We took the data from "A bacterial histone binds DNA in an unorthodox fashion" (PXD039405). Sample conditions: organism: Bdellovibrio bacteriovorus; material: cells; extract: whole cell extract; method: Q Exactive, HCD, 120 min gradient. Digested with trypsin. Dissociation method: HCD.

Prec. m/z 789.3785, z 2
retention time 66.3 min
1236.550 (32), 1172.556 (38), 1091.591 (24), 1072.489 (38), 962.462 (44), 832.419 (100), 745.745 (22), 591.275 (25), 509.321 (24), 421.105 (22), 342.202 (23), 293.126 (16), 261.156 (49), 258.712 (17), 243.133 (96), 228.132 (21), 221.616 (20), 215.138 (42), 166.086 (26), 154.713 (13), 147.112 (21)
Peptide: LEVM(+15.99)QELQNSENK, secure
PTMs: oxidation on M4 | Molecular formula: C64H108N18O26S | Intensity explained: 65% | Bonds covered: 6 of 12 | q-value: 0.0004 | From protein: HTH cro/C1-type domain-containing protein (Bd1885, Q6MLW8) | Location: 236-248
Interpreted peaks: 832.42 -> y7, 243.13 -> b2, 261.16 -> y2, 215.14 -> a2, 1172.56 -> y10-CH4SO, 1072.49 -> y9-NH3, 1236.55 -> y10, 591.28 -> y5, 342.20 -> b3, 147.11 -> y1